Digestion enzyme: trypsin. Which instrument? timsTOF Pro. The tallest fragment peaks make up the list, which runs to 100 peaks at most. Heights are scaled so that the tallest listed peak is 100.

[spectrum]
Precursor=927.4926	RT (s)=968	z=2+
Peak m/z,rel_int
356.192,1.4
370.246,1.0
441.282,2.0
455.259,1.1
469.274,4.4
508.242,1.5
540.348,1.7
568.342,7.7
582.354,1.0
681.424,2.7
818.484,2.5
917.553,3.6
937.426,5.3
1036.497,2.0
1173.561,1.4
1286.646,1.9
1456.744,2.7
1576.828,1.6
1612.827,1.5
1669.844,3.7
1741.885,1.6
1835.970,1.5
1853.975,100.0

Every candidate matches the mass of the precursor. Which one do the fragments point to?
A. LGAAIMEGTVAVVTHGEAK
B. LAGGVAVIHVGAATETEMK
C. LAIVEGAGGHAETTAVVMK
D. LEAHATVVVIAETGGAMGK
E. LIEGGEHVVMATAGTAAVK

LAGGVAVIHVGAATETEMK, option B. b and y ions that find a matching peak: 1 for A, 14 for B, 2 for C, 0 for D and 0 for E.

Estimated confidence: very high
Peaks accounted for:
- y4, 508.242
- y9, 937.426
- y10, 1036.497
- y11, 1173.561
- y12, 1286.646
- y14, 1456.744
- y16, 1612.827
- y17, 1669.844
- b6, 469.274
- b7, 568.342
- b8, 681.424
- b9, 818.484
- b10, 917.553
- b17, 1576.828
- a6, 441.282
- a7, 540.348
- precursor, 1853.975